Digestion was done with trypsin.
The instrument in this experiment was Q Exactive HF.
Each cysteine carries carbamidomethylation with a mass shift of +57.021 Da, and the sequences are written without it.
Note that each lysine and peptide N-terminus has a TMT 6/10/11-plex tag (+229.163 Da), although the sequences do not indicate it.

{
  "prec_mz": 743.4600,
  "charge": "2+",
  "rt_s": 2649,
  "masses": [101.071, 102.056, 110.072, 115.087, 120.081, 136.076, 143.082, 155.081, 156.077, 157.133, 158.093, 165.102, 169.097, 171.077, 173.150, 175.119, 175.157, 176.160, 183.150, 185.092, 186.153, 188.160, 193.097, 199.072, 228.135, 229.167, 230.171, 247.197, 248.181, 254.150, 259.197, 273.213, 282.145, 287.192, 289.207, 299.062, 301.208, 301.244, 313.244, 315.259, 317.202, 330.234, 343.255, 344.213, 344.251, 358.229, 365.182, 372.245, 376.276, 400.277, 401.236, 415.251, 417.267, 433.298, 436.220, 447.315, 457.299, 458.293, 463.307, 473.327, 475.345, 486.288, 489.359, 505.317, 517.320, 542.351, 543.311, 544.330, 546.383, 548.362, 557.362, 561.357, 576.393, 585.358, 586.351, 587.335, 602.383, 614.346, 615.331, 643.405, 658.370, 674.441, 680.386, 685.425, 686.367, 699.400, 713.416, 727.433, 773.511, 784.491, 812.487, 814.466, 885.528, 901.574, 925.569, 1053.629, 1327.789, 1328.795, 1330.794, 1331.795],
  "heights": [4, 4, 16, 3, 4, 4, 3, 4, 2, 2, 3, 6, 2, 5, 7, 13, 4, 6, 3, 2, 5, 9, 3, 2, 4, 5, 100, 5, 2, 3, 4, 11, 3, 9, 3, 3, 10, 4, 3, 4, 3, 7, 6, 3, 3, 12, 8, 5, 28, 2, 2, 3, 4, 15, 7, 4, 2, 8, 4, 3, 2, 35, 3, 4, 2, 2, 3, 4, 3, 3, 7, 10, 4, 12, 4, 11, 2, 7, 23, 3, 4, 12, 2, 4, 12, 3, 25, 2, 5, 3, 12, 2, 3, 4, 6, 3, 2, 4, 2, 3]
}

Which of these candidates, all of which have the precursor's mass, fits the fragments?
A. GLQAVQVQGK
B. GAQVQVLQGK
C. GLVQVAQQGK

GAQVQVLQGK, listed as B. Matched b and y fragment ions: 7 for A, 14 for B and 7 for C.

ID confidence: 0.90
Annotated peaks: 101.071 imm. Q, 230.171 tag ion, 259.197 a1, 287.192 b1, 330.234 a2, 358.229 b2, 376.276 y1, 433.298 y2, 458.293 a3, 486.288 b3, 544.330 y3-NH3, 557.362 a4, 561.357 y3, 585.358 b4, 674.441 y4, 685.425 a5, 713.416 b5, 773.511 y5, 784.491 a6, 812.487 b6, 901.574 y6, 925.569 b7, 1053.629 b8